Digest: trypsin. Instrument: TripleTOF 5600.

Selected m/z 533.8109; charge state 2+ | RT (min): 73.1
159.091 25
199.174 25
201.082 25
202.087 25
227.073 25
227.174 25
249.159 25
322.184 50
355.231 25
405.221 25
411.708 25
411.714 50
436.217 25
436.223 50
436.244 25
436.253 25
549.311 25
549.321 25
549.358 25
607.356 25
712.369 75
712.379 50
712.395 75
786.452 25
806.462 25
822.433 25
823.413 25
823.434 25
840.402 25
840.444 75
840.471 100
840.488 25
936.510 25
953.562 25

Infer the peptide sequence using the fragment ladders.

The neutral mass calculated from the precursor m/z 533.8109 and charge 2+ is 1065.607 Da.

y series | from C-terminus | start H2O + H+ (19.018):
y2 322.184: +303.166 = tentatively F + R, order unknown
y3 436.223: +114.039 = N
y4 549.311: +113.088 = L/I
y5 712.379: +163.068 = Y
y6 840.444: +128.065 = Q
The whole peptide (MH+) lies 226.17 above the last y ion, matching maybe L/I + L/I

b series, read from the N-terminus, beginning at a proton (1.007):
b2 227.174: +226.167 = maybe L/I + L/I
b3 355.231: +128.057 = Q

These singly charged ions give only part of the sequence: (226.167 Da)QYLN(303.166 Da). L is written for L/I.

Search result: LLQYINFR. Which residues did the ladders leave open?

- LL: calculated 226.168, observed 226.167
- FR: calculated 303.170, observed 303.166
Its calculated mass is 1065.597 Da, and the precursor gives 1065.607.

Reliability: 0.99
Explained peaks:
m/z 227.17: b2
m/z 322.18: y2
m/z 355.23: b3
m/z 436.22: y3
m/z 549.31: y4
m/z 712.38: y5
m/z 823.41: y6-NH3
m/z 840.44: y6
m/z 936.51: y7-NH3